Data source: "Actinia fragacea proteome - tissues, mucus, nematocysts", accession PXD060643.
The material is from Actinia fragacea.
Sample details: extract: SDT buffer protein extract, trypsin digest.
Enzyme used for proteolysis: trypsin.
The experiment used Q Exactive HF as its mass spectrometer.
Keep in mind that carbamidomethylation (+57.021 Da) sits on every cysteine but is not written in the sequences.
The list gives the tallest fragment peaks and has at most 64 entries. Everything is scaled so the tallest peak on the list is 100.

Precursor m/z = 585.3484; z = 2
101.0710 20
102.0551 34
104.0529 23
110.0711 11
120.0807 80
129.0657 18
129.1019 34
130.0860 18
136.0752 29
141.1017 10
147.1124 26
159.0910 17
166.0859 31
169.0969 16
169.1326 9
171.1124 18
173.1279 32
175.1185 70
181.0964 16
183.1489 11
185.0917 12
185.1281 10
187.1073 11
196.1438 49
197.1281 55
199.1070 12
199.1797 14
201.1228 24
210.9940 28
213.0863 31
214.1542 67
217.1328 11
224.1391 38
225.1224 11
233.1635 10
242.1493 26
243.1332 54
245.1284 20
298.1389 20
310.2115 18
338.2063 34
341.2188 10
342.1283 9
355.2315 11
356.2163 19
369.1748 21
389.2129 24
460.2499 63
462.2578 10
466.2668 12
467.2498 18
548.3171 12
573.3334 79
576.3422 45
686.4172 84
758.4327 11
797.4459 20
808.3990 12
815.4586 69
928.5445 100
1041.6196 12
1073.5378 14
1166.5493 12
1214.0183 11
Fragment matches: 175.1185 -> y1 +R | 389.2129 -> y3 +VD | 460.2499 -> y4 +A | 573.3334 -> y5 +L | 686.4172 -> y6 +L | 815.4586 -> y7 +E | 928.5445 -> y8 +L | 1041.6196 -> y9 +L | 242.1493 -> b2 +QL | 355.2315 -> b3 +L | 797.4459 -> y7-H2O | 224.1391 -> b2-H2O | 225.1224 -> b2-NH3 | 338.2063 -> b3-NH3 | 466.2668 -> b4-H2O | 467.2498 -> b4-NH3 | 101.0710 -> a1 | 214.1542 -> a2 | 576.3422 -> precursor-H2O²⁺ | 171.1124 -> int AV | 185.1281 -> int LA | 243.1332 -> int LE | 356.2163 -> int LLE | 102.0551 -> imm(E)
Ranking: {"QLLELLAVDR": "firm"}
Monoisotopic mass: 1168.6816 Da; Precursor error: +0.6 ppm; Intensity explained: 53%; Protein match: Protocadherin-like protein (LOC116305383, A0A6P8IZC5); Residues whose order the peaks leave open: V8-D9